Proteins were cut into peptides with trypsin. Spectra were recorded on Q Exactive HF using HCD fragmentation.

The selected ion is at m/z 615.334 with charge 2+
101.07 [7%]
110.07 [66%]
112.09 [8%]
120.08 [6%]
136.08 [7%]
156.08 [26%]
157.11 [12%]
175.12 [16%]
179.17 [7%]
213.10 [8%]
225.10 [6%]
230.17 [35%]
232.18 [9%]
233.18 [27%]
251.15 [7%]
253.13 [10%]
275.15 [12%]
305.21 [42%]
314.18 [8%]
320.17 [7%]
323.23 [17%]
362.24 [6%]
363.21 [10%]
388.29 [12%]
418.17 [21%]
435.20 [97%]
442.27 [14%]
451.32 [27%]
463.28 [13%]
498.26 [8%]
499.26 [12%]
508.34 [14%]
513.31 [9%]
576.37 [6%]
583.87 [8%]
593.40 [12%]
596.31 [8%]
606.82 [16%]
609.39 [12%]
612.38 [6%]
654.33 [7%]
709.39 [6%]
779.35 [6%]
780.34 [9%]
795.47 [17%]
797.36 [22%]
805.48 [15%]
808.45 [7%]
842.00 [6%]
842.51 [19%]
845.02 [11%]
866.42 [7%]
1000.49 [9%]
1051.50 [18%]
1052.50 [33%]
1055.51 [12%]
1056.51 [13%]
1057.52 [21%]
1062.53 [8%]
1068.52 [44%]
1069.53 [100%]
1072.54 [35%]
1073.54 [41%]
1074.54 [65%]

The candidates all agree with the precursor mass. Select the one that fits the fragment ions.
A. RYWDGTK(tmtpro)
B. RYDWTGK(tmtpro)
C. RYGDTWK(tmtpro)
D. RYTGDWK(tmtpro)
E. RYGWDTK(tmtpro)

It's B: RYDWTGK(tmtpro).

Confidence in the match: 99%
Peak assignments: b3 (435.20) | intact tag (305.21) | y1 (451.32) | b3-17 (418.17) | y4 (795.47) | p-17^2 (606.82) | y2 (508.34) | y3 (609.39) | immonium R-17 (112.09) | b2 (320.17) | immonium Y (136.08) | b6 (779.35)